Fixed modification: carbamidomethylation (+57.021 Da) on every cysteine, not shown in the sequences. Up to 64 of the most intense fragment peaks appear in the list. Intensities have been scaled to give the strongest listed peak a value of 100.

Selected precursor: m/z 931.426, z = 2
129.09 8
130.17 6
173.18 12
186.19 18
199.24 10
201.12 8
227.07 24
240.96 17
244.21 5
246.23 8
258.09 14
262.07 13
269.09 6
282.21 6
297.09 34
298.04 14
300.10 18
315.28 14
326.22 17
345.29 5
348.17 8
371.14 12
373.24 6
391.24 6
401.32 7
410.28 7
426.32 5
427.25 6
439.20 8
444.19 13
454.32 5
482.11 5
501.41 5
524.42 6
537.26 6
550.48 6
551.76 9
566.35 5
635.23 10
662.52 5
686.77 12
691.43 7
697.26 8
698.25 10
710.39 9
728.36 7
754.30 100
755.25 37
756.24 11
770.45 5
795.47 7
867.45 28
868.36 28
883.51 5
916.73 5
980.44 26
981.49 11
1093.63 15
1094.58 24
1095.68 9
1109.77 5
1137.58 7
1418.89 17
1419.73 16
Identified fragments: {"262.07": "y2", "537.26": "y4", "697.26": "y5", "754.30": "y6", "867.45": "y7", "980.44": "y8", "1093.63": "y9", "1418.89": "y12", "315.28": "b3", "444.19": "b4", "244.21": "y2-H2O", "297.09": "b3-H2O", "426.32": "b4-H2O", "427.25": "b4-NH3", "524.42": "b5-NH3", "1137.58": "a11", "755.25": "y6 M+1", "981.49": "y8 M+1", "1419.73": "y12 M+1"}
Best candidate: EGQEPEVLLIGCCDSR, confident, 99%
Molecular formula: C75H124N22O29S2 | Monoisotopic mass: 1860.8346 Da | Intensity explained: 46% | Cleavages seen: 9 of 15

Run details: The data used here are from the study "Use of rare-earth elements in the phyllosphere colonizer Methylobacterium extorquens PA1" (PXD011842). The sample comes from Methylorubrum extorquens PA1. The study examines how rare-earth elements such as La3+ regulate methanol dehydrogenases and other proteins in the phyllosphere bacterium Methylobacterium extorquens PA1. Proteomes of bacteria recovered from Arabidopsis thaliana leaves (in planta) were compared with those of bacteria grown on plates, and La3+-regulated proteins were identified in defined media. Recorded for this sample: strain: PA1; material: bacterial cells. Peptides were generated by digestion with trypsin. Which instrument and fragmentation? Orbitrap Fusion and HCD. Low-resolution MS/MS; allow 0.5 m/z on fragment masses.